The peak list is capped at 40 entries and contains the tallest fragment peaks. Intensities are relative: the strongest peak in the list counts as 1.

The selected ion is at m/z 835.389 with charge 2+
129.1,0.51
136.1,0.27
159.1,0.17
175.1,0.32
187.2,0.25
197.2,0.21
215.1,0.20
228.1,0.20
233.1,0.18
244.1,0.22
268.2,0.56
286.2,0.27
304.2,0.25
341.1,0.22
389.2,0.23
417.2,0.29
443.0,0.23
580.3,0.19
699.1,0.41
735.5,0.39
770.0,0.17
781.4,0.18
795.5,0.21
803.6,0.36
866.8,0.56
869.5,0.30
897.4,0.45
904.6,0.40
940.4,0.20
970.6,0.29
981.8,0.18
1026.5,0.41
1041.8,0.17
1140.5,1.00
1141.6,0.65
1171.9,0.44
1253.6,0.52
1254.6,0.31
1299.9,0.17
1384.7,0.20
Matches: {"ITAMINESTEFEER": "near certain"}
Modified residues: none; Chemical formula: C70H112N18O27S; Theoretical neutral mass: 1668.7665 Da; Bond coverage: 9 of 13; Source protein: Centromere-associated protein E (Cenpe, Q6RT24); Protein positions: 2142-2155
Labelled peaks:
129.1,0.51 (?)
136.1,0.27 (?)
159.1,0.17 (?)
175.1,0.32 (y_1+)
187.2,0.25 (a_2+)
197.2,0.21 (b_2-H2O+)
215.1,0.20 (b_2+)
228.1,0.20 (?)
233.1,0.18 (?)
244.1,0.22 (?)
268.2,0.56 (b_3-H2O+)
286.2,0.27 (b_3+)
304.2,0.25 (y_2+)
341.1,0.22 (?)
389.2,0.23 (a_4+)
417.2,0.29 (b_4+)
443.0,0.23 (?)
580.3,0.19 (y_4+)
699.1,0.41 (?)
735.5,0.39 (?)
770.0,0.17 (y_13-H2O++)
781.4,0.18 (?)
795.5,0.21 (?)
803.6,0.36 (?)
866.8,0.56 (?)
869.5,0.30 (?)
897.4,0.45 (y_7+)
904.6,0.40 (?)
940.4,0.20 (?)
970.6,0.29 (?)
981.8,0.18 (?)
1026.5,0.41 (y_8+)
1041.8,0.17 (?)
1140.5,1.00 (y_9+)
1141.6,0.65 (y_9+ 13C)
1171.9,0.44 (?)
1253.6,0.52 (y_10+)
1254.6,0.31 (y_10+ 13C)
1299.9,0.17 (?)
1384.7,0.20 (y_11+)

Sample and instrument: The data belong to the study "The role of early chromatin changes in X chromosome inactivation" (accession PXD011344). The sample analysed here came from Mus musculus. Sample details: strain: TX1072 female embryonic stem cell line or derived clone; material: embryonic stem cell nuclear extract; extract: anti-FLAG immunoprecipitation, on-bead digest. For digestion, trypsin was used. MS/MS on Orbitrap Fusion, fragmentation by HCD. Low-resolution MS/MS; allow 0.5 m/z on fragment masses.